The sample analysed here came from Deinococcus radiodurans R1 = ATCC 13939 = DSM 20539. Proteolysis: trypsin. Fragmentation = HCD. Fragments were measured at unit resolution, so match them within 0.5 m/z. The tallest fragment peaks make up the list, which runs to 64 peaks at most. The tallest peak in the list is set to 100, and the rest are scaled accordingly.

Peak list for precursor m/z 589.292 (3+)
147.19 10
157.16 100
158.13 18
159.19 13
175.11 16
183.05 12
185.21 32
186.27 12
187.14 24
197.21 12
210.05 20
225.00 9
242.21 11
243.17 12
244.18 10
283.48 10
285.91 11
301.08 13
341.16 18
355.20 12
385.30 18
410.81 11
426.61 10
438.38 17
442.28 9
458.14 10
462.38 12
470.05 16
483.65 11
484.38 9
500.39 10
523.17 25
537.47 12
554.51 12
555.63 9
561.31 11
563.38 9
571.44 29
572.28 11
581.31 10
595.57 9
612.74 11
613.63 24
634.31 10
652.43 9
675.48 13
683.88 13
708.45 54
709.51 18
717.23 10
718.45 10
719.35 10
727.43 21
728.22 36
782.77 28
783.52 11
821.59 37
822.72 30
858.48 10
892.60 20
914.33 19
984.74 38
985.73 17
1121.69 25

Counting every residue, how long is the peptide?
Peptide length = 16 residues.

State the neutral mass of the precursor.
1764.854 Da; that is (m/z − 1.00728) times 3.

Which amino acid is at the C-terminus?
R, arginine.

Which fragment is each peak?
mz,ion
175.11,y(1) +R
708.45,y(6)
821.59,y(7) +L
984.74,y(8) +Y
1121.69,y(9) +H
561.31,y(9)++
683.88,y(12)++ +GTS
727.43,y(13)++ +S
185.21,b(2) +AL
157.16,a(2) or y(1)-H2O
709.51,y(6) M+1
985.73,y(8) M+1

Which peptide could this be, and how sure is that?
ALQSGTSHYLGQNFSR
Confidence: high, 99%

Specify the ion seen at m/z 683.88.
m/z 683.88 is y(12)++: the last 12 residues (GTSHYLGQNFSR), charge 2+.

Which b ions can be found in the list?
b2.

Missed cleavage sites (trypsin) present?
None were missed.